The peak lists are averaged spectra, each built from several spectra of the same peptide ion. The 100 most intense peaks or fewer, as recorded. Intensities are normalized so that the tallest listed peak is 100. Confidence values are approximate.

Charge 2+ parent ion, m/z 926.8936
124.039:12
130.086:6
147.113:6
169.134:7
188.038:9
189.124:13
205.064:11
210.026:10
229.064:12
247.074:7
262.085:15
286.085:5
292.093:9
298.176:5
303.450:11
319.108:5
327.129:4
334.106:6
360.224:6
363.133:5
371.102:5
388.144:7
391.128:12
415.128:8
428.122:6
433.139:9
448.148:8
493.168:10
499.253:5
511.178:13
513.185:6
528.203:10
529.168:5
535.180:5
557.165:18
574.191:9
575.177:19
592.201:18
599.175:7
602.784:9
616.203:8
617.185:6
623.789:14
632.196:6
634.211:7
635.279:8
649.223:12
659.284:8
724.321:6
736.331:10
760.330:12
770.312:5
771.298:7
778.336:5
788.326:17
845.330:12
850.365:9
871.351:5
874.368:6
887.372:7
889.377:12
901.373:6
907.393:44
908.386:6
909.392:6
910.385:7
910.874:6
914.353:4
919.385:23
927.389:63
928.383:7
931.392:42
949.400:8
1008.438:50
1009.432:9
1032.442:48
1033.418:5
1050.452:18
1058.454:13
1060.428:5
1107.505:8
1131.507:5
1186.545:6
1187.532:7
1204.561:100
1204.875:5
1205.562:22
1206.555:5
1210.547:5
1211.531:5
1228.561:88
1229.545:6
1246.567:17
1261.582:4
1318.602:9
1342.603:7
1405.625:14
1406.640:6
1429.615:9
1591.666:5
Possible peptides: {"GM[+15.9949]GE[+57.0215]SNPVTGNTC[+57.0215]DNVK": "80%", "[+57.0215]-GM[+15.9949]GESNPVTGNTC[+57.0215]DNVK": "20%"}
Source protein: Outer membrane protein A (ompA, P0A910)
Species: Escherichia coli
Peaks accounted for (top candidate): 130.086 [y1-NH3]; 147.113 [y1]; 205.064 [b2]; 262.085 [b3]; 298.176 [int(PVT)]; 360.224 [y3]; 388.144 [int(E[+57.0215]SN)]; 391.128 [int(M[+15.9949]GE[+57.0215])]; 448.148 [b4]; 535.180 [b5]; 602.784 [y11++]; 632.196 [b6-NH3]; 635.279 [y5]; 649.223 [b6]; 736.331 [y6]; 850.365 [y7]; 889.377 [y8-H2O]; 907.393 [y8]; 908.386 [y8 M+1]; 909.392 [y8 M+2]; 910.385 [y8 M+3]; 1008.438 [y9]; 1009.432 [y9 M+1]; 1107.505 [y10]; 1186.545 [y11-H2O]; 1187.532 [y11-NH3]; 1204.561 [y11]; 1205.562 [y11 M+1]; 1206.555 [y11 M+2]; 1318.602 [y12]; 1405.625 [y13]; 1406.640 [y13 M+1]

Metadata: The biological source of the sample is Escherichia coli. The spectra were recorded with HCD fragmentation.